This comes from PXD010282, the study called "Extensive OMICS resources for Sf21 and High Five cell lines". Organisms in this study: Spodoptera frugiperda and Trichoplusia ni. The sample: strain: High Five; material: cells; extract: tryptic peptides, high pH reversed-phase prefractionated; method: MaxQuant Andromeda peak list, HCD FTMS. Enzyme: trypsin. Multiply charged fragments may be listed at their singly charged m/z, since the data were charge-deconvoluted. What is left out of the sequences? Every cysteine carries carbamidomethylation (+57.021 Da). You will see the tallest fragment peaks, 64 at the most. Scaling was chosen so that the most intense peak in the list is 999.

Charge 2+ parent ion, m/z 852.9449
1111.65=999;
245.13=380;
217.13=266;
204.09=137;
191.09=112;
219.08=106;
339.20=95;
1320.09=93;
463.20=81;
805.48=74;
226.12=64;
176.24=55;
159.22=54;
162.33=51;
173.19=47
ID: M[Oxidation]APFMPQIVNQVVSK
Probability: 55%
Alternative assignments: nothing close
Measured neutral mass: 1703.875 Da
Explained peaks: 191.09 = a2 | 217.13 = PF-CO internal | 219.08 = b2 | 226.12 = PQ internal | 245.13 = PF internal | 339.20 = PQI internal | 463.20 = b4 | 1111.65 = y10